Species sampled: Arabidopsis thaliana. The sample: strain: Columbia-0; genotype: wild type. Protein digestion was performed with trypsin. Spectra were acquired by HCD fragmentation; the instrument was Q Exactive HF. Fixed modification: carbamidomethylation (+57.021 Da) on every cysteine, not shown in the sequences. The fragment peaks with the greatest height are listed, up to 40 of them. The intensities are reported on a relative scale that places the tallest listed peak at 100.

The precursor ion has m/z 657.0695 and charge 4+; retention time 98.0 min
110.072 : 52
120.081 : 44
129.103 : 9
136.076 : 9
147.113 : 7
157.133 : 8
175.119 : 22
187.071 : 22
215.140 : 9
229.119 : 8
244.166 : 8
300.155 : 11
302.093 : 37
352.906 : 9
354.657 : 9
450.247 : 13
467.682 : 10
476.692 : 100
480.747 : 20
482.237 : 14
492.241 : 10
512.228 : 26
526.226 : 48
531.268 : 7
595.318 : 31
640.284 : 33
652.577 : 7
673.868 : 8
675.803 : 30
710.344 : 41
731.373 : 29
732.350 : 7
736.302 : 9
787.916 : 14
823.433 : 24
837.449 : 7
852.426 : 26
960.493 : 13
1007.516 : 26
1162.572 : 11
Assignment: (pyro)-QESDRHTDVLDAITTHLDIGSYR (high, 99%)
Mass error: +0.8 ppm
Matched intensity: 69%
Bond coverage: 14 of 22
Ion assignments:
175.119	y_1
482.237	y_4
595.318	y_5
710.344	y_6
823.433	y_7
960.493	y_8
480.747	y_8^2
531.268	y_9^2
731.373	y_13^2
787.916	y_14^2
837.449	y_15^2
736.302	b_6
476.692	b_8^2
526.226	b_9^2
640.284	b_11^2
675.803	b_12^2
732.350	b_13^2
467.682	b_8-18^2
187.071	internal DA
215.140	internal IT
229.119	internal LD
300.155	internal LDA
110.072	imm(H)
136.076	imm(Y)